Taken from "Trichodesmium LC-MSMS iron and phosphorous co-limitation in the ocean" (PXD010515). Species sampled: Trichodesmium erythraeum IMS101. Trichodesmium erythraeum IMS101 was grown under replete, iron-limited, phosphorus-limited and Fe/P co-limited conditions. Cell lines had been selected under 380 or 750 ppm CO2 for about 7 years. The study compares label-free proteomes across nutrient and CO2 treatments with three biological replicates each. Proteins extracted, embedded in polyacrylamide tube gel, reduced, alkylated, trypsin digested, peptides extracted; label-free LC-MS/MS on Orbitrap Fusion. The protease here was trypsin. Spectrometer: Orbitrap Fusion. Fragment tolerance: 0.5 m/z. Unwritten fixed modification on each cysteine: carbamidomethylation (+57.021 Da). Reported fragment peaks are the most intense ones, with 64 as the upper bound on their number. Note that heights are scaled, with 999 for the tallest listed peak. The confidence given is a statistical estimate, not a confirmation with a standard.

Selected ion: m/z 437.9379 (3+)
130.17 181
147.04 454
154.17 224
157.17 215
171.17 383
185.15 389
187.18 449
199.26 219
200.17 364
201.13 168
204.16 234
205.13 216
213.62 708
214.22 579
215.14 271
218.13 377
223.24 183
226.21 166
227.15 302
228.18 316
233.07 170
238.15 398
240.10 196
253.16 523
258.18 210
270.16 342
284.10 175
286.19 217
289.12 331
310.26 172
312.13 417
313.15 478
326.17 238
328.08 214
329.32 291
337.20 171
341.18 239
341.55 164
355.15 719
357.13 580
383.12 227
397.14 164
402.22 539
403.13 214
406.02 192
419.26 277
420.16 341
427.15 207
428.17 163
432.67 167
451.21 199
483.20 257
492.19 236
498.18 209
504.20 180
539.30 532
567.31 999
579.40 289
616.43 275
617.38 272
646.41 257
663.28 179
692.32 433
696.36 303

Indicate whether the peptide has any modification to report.
The answer is no.

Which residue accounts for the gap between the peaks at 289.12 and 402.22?
The difference is 113.10, which corresponds to leucine or isoleucine (L/I), residue mass 113.08.

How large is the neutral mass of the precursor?
1310.792 Da; that is (m/z − 1.00728) times 3.

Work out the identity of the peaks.
y(1) +K	147.04
y(2) +A	218.13
y(3) +A	289.12
y(4) +L	402.22
y(5)^2+ +L	258.18
y(6) +T	616.43
b(2) +LR	270.16
b(3) +S	357.13
b(5) +PL	567.31
b(5)^2+	284.10
b(6) +E	696.36

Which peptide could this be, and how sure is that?
* LRSPLETLLAAK	confident

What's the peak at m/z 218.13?
The identity of the m/z 218.13 peak is y(2): the last 2 residues (AK), charge 1+.